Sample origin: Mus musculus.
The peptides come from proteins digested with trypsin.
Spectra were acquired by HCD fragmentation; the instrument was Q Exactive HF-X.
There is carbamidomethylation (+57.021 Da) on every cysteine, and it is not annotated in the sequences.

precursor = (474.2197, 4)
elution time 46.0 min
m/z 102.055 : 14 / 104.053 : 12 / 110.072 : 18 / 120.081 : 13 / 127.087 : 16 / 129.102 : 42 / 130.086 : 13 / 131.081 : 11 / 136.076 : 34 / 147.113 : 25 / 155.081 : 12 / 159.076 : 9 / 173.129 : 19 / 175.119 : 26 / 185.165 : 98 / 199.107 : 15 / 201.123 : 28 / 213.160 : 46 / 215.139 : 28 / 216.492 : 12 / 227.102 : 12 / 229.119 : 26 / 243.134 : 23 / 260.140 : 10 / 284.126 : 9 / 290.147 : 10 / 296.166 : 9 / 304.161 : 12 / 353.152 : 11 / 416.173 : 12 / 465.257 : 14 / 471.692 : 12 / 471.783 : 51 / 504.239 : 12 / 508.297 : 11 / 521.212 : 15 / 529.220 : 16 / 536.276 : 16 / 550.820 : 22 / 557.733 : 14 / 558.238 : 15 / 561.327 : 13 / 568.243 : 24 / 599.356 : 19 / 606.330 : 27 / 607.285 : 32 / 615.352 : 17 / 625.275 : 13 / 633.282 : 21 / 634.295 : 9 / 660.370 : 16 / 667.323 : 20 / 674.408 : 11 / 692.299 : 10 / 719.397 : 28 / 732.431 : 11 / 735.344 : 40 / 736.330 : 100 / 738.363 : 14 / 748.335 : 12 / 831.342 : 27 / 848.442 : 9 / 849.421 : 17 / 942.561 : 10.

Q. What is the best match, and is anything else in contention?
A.
- VLDHAMIGPEGTDNCHK	near certain, 99%

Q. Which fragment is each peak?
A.
147.113: y1+
558.238: y4+
831.342: y7+
416.173: y7++
529.220: y9++
353.152: y9+++
557.733: y10++
213.160: b2+
536.276: b5+
667.323: b6+
129.102: y1-H2O+
130.086: y1-NH3+
471.692: y8-H2O++
185.165: a2+
284.126: int(GPE)
102.055: E immonium
104.053: M immonium
110.072: H immonium

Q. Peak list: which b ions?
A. b2, b5 and b6.